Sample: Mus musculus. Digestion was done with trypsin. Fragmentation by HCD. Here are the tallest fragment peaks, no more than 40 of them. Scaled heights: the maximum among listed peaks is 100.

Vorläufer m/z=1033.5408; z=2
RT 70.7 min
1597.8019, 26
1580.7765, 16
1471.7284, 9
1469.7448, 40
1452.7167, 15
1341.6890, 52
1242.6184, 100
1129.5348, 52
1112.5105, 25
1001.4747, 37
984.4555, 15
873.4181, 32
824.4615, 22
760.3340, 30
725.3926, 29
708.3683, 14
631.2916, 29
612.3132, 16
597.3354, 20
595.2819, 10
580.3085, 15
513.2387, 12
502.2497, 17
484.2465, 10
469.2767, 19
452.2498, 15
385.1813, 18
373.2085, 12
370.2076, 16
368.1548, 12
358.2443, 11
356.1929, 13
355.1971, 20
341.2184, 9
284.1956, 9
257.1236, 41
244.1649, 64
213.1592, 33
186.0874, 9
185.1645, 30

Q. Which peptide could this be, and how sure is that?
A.
  LVAGQQQVLQQLEEEEPK [99%]

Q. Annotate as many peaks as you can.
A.
- a2, 185.1645
- int. GQ, 186.0874
- b2, 213.1592
- y2, 244.1649
- int. QQ, 257.1236
- b3, 284.1956
- b4, 341.2184
- y3-H2O, 355.1971
- int. QQV, 356.1929
- int. LQQ, 370.2076
- y3, 373.2085
- int. QQQ, 385.1813
- b5-NH3, 452.2498
- b5, 469.2767
- int. QQQV, 484.2465
- y4, 502.2497
- b6-NH3, 580.3085
- b6, 597.3354
- y5, 631.2916
- b7-NH3, 708.3683
- b7, 725.3926
- y6, 760.3340
- b8, 824.4615
- y7, 873.4181
- y8-NH3, 984.4555
- y8, 1001.4747
- y9-NH3, 1112.5105
- y9, 1129.5348
- y10, 1242.6184
- y11, 1341.6890
- y12-NH3, 1452.7167
- y12, 1469.7448
- y13-NH3, 1580.7765
- y13, 1597.8019

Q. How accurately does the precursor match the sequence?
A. The calculated m/z comes out at 1033.5419, for an error of -1.0 ppm.